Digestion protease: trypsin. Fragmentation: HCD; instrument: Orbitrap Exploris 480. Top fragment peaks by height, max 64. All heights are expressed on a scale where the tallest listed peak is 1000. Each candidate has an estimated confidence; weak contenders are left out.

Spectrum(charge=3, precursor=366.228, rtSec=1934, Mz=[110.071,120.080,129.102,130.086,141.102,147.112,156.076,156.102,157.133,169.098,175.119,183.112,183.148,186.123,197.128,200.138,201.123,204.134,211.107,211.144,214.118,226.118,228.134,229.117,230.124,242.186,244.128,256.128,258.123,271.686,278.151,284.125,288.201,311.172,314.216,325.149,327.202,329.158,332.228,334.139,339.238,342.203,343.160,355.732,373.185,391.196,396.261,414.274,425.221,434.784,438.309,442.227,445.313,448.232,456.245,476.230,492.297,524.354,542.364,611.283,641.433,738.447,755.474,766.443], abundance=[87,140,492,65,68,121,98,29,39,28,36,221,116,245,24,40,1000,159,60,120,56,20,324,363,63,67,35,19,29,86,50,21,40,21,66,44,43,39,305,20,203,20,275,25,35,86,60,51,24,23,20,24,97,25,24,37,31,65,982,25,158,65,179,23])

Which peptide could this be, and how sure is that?
LDLNVPLKGK, probability 99%

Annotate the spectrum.
147.112: y1 | 204.134: y2 | 332.228: y3 | 445.313: y4 | 542.364: y5 | 271.686: y5^2 | 641.433: y6 | 755.474: y7 | 434.784: y8^2 | 492.297: y9^2 | 229.117: b2 | 342.203: b3 | 456.245: b4 | 129.102: y1-H2O | 130.086: y1-NH3 | 186.123: y2-H2O | 314.216: y3-H2O | 738.447: y7-NH3 | 211.107: b2-H2O | 201.123: a2 | 183.148: PL-CO internal | 197.128: VP internal | 200.138: LN-CO internal | 211.144: PL internal | 214.118: NV internal | 228.134: LN internal | 242.186: LK internal | 311.172: NVP internal | 327.202: LNV internal | 339.238: PLK internal | 343.160: DLN internal | 396.261: PLKG internal | 438.309: VPLK internal | 442.227: DLNV internal

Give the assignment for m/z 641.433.
Ion y6 is the peak at m/z 641.433: the last 6 residues (VPLKGK), charge 1+.

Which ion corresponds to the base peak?
The annotation at m/z 201.123 is a2, which stands for the first 2 residues (LD), charge 1+, minus CO.

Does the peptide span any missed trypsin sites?
Number missed: 1, directly after K8.

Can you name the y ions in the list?
y1, y2, y3, y4, y5, y6, y7, y8 and y9.